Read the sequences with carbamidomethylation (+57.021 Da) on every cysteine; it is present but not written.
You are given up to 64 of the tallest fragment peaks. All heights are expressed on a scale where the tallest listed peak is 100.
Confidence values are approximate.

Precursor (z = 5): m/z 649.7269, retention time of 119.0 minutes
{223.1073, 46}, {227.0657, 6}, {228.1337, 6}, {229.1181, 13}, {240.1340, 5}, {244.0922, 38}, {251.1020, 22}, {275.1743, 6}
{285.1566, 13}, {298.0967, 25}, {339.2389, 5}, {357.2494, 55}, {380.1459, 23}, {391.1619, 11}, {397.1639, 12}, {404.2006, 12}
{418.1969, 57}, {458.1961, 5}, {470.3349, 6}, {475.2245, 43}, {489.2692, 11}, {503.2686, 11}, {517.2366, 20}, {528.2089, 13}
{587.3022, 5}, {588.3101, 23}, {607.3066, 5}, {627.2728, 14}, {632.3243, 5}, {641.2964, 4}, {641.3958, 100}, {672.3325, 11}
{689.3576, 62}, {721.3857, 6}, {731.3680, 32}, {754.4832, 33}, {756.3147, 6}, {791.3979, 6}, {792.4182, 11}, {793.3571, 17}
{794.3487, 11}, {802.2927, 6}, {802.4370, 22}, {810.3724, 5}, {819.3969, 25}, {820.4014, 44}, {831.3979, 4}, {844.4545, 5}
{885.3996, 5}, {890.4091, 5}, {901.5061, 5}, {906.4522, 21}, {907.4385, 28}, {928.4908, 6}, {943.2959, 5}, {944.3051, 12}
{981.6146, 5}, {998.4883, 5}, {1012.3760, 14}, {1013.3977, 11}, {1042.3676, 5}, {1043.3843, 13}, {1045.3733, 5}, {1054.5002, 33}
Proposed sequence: HCVMVEAAGDRTEEFHGHTVNLLGNLPLK (strong, 90%)
Elemental formula: C140H222N42O43S2
Backbone bonds with an ion: 11 of 28
Source protein: Chaperone Ric-8A (Ric8a, Q3TIR3)
Organism: Mus musculus
Precursor neutral mass: 3243.598 Da
Matched peaks: 244.0922 [int. AGD]; 285.1566 [int. LGN]; 298.0967 [b(2)]; 339.2389 [y(3)-H2O]; 357.2494 [y(3)]; 397.1639 [b(3)]; 470.3349 [y(4)]; 528.2089 [b(4)]; 627.2728 [b(5)]; 641.3958 [y(6)]; 754.4832 [y(7)]; 756.3147 [b(6)]; 793.3571 [b(21)+++]; 981.6146 [y(9)]

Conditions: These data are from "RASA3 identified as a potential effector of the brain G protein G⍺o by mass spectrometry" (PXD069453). The material is from Mus musculus. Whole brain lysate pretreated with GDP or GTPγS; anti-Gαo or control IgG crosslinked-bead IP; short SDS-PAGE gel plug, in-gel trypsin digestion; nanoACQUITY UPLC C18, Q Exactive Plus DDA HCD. Sample conditions: material: whole brain lysate immunoprecipitate; treatment: anti-Gαo IP, GTPγS; dose: 100 µM nucleotide; extract: gel plug in-gel tryptic digest. Proteolysis was carried out with trypsin. Acquisition instrument: Q Exactive Plus.